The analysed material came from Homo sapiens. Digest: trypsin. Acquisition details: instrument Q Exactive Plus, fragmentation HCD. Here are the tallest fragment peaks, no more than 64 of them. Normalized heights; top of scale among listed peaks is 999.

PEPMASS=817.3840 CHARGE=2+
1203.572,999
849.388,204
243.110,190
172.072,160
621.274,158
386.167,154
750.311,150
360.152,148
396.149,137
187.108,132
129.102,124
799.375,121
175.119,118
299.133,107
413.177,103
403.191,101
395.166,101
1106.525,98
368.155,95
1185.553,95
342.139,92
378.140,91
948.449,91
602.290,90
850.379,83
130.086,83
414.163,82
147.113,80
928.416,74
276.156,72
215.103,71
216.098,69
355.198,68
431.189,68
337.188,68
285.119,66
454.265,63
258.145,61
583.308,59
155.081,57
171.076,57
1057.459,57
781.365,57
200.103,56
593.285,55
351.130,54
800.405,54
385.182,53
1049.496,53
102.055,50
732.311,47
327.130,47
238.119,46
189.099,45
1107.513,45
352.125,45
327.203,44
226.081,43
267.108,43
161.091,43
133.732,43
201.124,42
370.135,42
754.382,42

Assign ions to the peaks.
y1 147.11
y2 276.16
y5 621.27
y6 750.31
y7 849.39
y8 948.45
y9 1049.50
y10 1106.53
y11 1203.57
y11^2 602.29
b4 360.15
b5 431.19
y1-H2O 129.10
y1-NH3 130.09
y2-H2O 258.15
y6-H2O 732.31
y11-H2O 1185.55
y11-H2O^2 593.29
b2-H2O 171.08
b3-H2O 285.12
b4-H2O 342.14
b5-H2O 413.18
b5-NH3 414.16
a2 161.09
a5 403.19
internal PG 155.08
internal NG 172.07
internal TV 201.12
internal TN 216.10
internal NGA 243.11
internal PGTV 355.20
internal PGTVV 454.27
internal PGTVVE 583.31
imm E 102.06

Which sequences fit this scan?
STNGAPGTVVESEEEK (prob. 0.99)

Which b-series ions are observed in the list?
b4 and b5.

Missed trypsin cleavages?
The peptide contains none.

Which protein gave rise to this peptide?
Zinc finger protein 385B (ZNF385B, Q569K4), residues 265 to 280.